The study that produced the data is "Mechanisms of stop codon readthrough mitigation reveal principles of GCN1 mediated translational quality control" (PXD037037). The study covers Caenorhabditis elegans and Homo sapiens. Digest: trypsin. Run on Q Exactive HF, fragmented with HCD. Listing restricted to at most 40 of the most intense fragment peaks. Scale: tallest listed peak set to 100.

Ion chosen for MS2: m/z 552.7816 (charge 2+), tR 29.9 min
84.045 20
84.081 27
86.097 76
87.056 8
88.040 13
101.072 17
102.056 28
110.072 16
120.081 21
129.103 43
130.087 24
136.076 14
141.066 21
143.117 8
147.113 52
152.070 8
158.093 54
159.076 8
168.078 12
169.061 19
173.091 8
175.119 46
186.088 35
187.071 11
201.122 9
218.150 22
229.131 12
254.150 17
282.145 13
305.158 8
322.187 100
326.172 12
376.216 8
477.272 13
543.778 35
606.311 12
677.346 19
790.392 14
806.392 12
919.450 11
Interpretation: QGIEAETSAAK, almost certain
Modifications: none
Elemental formula: C45H77N13O19
Calculated monoisotopic mass: 1103.5459 Da
Mass error: +2.5 ppm
Cleavages seen: 8 of 10
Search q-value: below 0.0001
Source protein: Pre-mRNA-splicing factor SLU7 (sluh-7, Q21278)
Organism: Caenorhabditis elegans
Precursor neutral mass: 1103.549 Da
Residues whose order the peaks leave open: Q1-G2, S8-A9
Peak identities: imm E-H2O = 84.045 | imm K-NH3 = 84.081 | imm L/I = 86.097 | a1 = 101.072 | imm E = 102.056 | y1-H2O = 129.103 | y1-NH3 = 130.087 | int(SA-H2O) = 141.066 | y1 = 147.113 | a2 = 158.093 | int(SA) = 159.076 | b2-H2O = 168.078 | b2-NH3 = 169.061 | b2 = 186.088 | y2-NH3 = 201.122 | y2 = 218.150 | b3-NH3 = 282.145 | y4 = 376.216 | y5 = 477.272 | prec-H2O++ = 543.778 | y6 = 606.311 | y7 = 677.346 | y8 = 806.392